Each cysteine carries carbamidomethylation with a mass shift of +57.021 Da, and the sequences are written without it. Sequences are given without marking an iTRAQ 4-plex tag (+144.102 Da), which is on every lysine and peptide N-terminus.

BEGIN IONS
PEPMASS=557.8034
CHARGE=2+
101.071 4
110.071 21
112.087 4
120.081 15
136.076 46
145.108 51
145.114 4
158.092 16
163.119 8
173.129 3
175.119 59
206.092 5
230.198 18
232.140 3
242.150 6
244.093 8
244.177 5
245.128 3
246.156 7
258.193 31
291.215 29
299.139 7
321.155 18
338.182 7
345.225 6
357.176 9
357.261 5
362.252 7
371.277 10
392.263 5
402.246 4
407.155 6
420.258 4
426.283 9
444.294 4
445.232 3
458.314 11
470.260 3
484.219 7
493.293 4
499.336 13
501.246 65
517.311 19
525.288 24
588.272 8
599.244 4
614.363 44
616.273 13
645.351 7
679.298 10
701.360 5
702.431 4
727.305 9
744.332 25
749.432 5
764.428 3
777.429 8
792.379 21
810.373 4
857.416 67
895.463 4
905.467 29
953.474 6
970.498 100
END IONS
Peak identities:
imm Q: 101.07
imm R-NH3: 112.09
imm Y: 136.08
tag ion: 145.11
y1-NH3: 158.09
y1: 175.12
a1: 230.20
internal LQ: 242.15
internal QD: 244.09
b1: 258.19
y2-NH3: 321.16
y2: 338.18
internal LQD: 357.18
b2: 371.28
internal QDY: 407.16
y3-NH3: 484.22
b3: 499.34
y3: 501.25
y4-NH3: 599.24
b4: 614.36
y4: 616.27
y5-NH3: 727.31
y5: 744.33
a5: 749.43
b5: 777.43
y6: 857.42
Suggested sequence: LLQDYYR
Conf.: 0.99
Also possible: none in contention
PTMs: only the fixed ones
Mass error: -1.6 ppm
Intensity explained: 57%
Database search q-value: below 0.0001
From protein: Sperm flagellar protein 2 (Spef2, Q8C9J3)
Location: 1070-1076
Organism: Mus musculus
Observed mass: 1113.592 Da
Order not fixed by the main ion series: none

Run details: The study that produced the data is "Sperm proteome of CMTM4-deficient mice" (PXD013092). Material from Mus musculus was analysed. Sample details: material: sperm; itraq mix: Cmtm4 knockout and wild type. Cleavage enzyme: trypsin. Acquisition instrument: Q Exactive.